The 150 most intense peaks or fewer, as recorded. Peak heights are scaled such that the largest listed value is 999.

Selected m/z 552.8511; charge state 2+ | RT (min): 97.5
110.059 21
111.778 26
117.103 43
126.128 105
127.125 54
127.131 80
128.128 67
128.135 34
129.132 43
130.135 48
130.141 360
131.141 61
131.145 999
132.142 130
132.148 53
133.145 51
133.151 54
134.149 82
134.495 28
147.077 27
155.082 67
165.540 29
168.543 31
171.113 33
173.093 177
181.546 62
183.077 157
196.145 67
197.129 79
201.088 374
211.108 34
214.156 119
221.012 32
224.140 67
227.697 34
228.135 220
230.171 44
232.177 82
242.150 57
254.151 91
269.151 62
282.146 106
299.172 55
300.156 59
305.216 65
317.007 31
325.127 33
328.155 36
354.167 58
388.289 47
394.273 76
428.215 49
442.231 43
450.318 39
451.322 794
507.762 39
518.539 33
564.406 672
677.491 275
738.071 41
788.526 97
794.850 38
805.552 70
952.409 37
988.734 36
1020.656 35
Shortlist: {"EAVQLLK(+304.21)": "98%"}
Chemical formula: C44[13C]7H90N10[15N]2O14
Error: +0.1 ppm
Bonds covered: 5 of 6
Protein match: Large ribosomal subunit protein uL4 (Rpl4, Q9D8E6)
Location: 166-172
Protein's organism: Mus musculus
Precursor neutral mass: 1103.688 Da
Peak identities: reporter ion at 126.13, reporter ion at 127.13, reporter ion at 127.13, reporter ion at 128.13, reporter ion at 128.14, reporter ion at 129.13, reporter ion at 130.14, reporter ion at 130.14, reporter ion at 131.14, reporter ion at 131.15, reporter ion at 132.14, reporter ion at 132.15, reporter ion at 133.15, reporter ion at 133.15, reporter ion at 134.15, int. AV at 171.11, a2 at 173.09, b2-H2O at 183.08, b2 at 201.09, int. QL-CO at 214.16, int. VQ at 228.14, int. QL at 242.15, b3-H2O at 282.15, int. AVQ at 299.17, b3 at 300.16, whole tag at 305.22, b4 at 428.22, y1 at 451.32, y2 at 564.41, y3 at 677.49, y4-NH3 at 788.53, y4 at 805.55

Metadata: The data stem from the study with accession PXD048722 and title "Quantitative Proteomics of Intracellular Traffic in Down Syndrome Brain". Derived from Mus musculus. Cortex synaptic (Triton-insoluble) fraction; urea/thiourea extraction, barocycler trypsin digestion, TMTpro 16plex labelling, high-pH reversed-phase fractionation with concatenation; nanoLC C18 on Orbitrap Eclipse with FAIMS (CV -45/-60/-75), HCD MS2. Sample conditions: strain: Ts65Dn x B6C3F1 offspring; material: cerebral cortex synaptic fraction; extract: Triton-insoluble synaptic fraction. Cleaved with trypsin.